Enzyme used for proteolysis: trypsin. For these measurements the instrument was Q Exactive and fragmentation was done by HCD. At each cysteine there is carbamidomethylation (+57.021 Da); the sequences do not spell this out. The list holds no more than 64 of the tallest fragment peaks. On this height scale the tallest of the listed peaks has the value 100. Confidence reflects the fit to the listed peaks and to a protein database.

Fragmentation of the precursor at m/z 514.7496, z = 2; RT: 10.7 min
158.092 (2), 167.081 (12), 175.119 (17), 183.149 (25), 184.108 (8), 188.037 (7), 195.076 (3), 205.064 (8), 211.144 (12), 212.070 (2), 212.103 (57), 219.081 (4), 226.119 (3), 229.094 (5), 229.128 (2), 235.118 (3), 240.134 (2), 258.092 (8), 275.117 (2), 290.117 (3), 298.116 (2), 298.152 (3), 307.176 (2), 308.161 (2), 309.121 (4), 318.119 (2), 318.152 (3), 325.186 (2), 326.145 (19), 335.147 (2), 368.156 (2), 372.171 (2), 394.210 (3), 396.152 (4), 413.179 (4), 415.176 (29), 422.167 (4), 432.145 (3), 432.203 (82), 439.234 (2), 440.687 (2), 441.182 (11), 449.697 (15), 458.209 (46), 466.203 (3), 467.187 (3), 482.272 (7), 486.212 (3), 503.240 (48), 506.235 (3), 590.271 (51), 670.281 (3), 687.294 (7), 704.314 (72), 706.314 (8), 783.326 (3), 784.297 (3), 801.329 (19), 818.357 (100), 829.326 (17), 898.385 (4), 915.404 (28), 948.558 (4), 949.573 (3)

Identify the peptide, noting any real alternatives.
{"LPNNSAPCR": "near certain, 99%"}

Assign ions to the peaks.
158.092 y1-17
175.119 y1
183.149 a2
184.108 internal-PN-28
211.144 b2
212.103 internal-PN
229.094 internal-NN
258.092 internal-PC
307.176 b3-18
308.161 b3-17
325.186 b3
326.145 internal-PNN
335.147 y2
413.179 internal-PNNS
415.176 y3-17
432.203 y3
439.234 b4
449.697 y8-17^2
458.209 y8^2
486.212 y4-17
503.240 y4
506.235 precursor-17^2
590.271 y5
687.294 y6-17
704.314 y6
801.329 y7-17
818.357 y7
898.385 y8-17
915.404 y8

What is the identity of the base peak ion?
You are looking at y7 at m/z 818.357, which corresponds to the last 7 residues (NNSAPCR), charge 1+.

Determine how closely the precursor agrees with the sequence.
Since the calculated m/z is 514.7507, the error works out to -2.2 ppm.

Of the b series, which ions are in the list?
b2, b3 and b4.

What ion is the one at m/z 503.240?
m/z 503.240 is identified as y4, representing the last 4 residues (APCR), charge 1+.